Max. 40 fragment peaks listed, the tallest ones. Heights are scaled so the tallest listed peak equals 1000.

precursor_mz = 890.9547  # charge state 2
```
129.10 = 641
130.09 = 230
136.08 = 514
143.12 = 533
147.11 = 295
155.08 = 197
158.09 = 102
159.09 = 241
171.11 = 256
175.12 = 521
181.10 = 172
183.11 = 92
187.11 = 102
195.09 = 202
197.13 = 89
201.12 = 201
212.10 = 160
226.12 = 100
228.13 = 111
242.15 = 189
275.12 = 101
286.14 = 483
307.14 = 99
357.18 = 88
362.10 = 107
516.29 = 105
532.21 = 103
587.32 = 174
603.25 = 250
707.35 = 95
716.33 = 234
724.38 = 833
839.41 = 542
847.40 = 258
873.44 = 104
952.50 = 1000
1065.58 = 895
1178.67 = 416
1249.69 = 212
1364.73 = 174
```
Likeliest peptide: GLDMDALIIDHAQVNR, very strong
PTMs: none; Formula: C75H125N23O25S; Calculated mass: 1779.8938 Da; Precursor mass error: +0.6 ppm; Matched intensity: 64%; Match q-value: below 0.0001
Labelled peaks:
```
129.10 = 641 (n/a)
130.09 = 230 (n/a)
136.08 = 514 (n/a)
143.12 = 533 (a2)
147.11 = 295 (n/a)
155.08 = 197 (n/a)
158.09 = 102 (y1-NH3)
159.09 = 241 (n/a)
171.11 = 256 (b2)
175.12 = 521 (y1)
181.10 = 172 (n/a)
183.11 = 92 (n/a)
187.11 = 102 (n/a)
195.09 = 202 (n/a)
197.13 = 89 (n/a)
201.12 = 201 (n/a)
212.10 = 160 (n/a)
226.12 = 100 (n/a)
228.13 = 111 (internal QV)
242.15 = 189 (n/a)
275.12 = 101 (n/a)
286.14 = 483 (b3)
307.14 = 99 (n/a)
357.18 = 88 (n/a)
362.10 = 107 (internal DMD)
516.29 = 105 (y4)
532.21 = 103 (b5)
587.32 = 174 (y5)
603.25 = 250 (b6)
707.35 = 95 (y6-NH3)
716.33 = 234 (b7)
724.38 = 833 (y6)
839.41 = 542 (y7)
847.40 = 258 (n/a)
873.44 = 104 (n/a)
952.50 = 1000 (y8)
1065.58 = 895 (y9)
1178.67 = 416 (y10)
1249.69 = 212 (y11)
1364.73 = 174 (y12)
```

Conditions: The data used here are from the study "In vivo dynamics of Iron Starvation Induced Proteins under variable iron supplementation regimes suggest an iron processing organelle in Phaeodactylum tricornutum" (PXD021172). Species sampled: Phaeodactylum tricornutum. Sample details: material: cells. Digested with trypsin. Instrument of acquisition: Q Exactive Plus.